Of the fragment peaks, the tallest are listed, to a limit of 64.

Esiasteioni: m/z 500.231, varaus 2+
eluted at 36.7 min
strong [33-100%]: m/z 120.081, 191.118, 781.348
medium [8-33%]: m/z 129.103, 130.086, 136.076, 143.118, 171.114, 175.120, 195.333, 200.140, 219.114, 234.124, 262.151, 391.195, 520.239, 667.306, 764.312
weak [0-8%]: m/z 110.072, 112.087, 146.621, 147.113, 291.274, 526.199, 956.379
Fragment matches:
120.081,immonium F
191.118,a2
781.348,y6
262.151,y2
667.306,y5
175.120,y1
520.239,y4
219.114,b2
391.195,y3
112.087,immonium R-NH3
Hits:
1. AFNFEESR - very high, 99%
Modified residues: none | Chemical formula: C44H62N12O15 | Calculated mass: 998.4458 Da | Backbone bonds with an ion: 6 of 7 | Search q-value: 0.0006 | Protein: Lactoylglutathione lyase (gloA, A0AC59HSH3) | Protein positions: 23-30 | Protein's organism: Enterococcus faecalis | Observed mass: 998.447 Da | Order not shown by the fragments: A1-F2

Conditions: The proteins had been digested by trypsin. Data were collected on Q Exactive HF.